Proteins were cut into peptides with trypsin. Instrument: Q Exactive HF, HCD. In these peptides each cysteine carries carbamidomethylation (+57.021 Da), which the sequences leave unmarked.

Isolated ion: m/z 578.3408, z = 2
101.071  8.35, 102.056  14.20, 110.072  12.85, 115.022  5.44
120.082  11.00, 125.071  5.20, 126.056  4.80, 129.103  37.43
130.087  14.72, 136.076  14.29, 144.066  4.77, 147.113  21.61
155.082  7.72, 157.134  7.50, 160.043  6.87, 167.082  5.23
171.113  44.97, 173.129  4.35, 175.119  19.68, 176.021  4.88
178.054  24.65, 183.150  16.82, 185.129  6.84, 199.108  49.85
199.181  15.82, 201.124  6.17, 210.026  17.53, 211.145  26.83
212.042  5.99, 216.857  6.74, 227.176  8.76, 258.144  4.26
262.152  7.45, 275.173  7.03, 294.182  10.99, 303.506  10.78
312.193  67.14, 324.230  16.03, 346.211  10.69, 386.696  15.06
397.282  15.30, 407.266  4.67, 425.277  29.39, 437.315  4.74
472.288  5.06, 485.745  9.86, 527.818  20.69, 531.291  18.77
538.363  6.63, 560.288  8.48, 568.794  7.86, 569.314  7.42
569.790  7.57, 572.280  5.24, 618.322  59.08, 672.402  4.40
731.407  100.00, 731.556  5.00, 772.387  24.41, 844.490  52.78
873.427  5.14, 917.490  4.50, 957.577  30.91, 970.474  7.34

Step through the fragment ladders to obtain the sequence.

A neutral mass of 1154.667 Da follows from the precursor at m/z 578.3408 with charge 2+.

The y-ion series, read from the C-terminus, with a start of 19.018 (water plus a proton):
y1 147.113: +128.095 = K
y2 275.173: +128.060 = Q
y3 346.211: +71.038 = A
y5 531.291: +185.080 = maybe A + N, or G + Q; order not shown
y6 618.322: +87.031 = S
y7 731.407: +113.085 = L/I
y8 844.490: +113.083 = L/I
y9 957.577: +113.087 = L/I
From the last y ion up to MH+: 198.10 = maybe P + T; order not shown

From the N-terminus, the b series, with one proton (1.007) as its origin:
b2 199.108: +198.101 = maybe P + T; order not shown
b3 312.193: +113.085 = L/I
b4 425.277: +113.084 = L/I
b5 538.363: +113.086 = L/I

Putting the steps together: {198.101}LLLS{185.080}AQK. This is not a full sequence. L is written for L/I.

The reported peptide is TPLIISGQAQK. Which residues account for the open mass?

TP weighs 198.100, for the gap of 198.101.
GQ weighs 185.080, for the gap of 185.080.
Peptide mass: 1154.666 Da (calculated).

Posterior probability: 99%
Assigned peaks: 101.071 (Q immonium) | 129.103 (y1-H2O) | 130.087 (y1-NH3) | 147.113 (y1) | 171.113 (a2) | 173.129 (internal-IS-CO) | 183.150 (internal-PL-CO) | 199.108 (b2) | 199.181 (internal-LI-CO) | 201.124 (internal-IS) | 211.145 (internal-PL) | 227.176 (internal-LI) | 258.144 (y2-NH3) | 275.173 (y2) | 294.182 (b3-H2O) | 312.193 (b3) | 324.230 (internal-PLI) | 346.211 (y3) | 397.282 (a4) | 407.266 (b4-H2O) | 425.277 (b4) | 437.315 (internal-PLII) | 527.818 (y10++) | 531.291 (y5) | 538.363 (b5) | 618.322 (y6) | 731.407 (y7) | 844.490 (y8) | 957.577 (y9)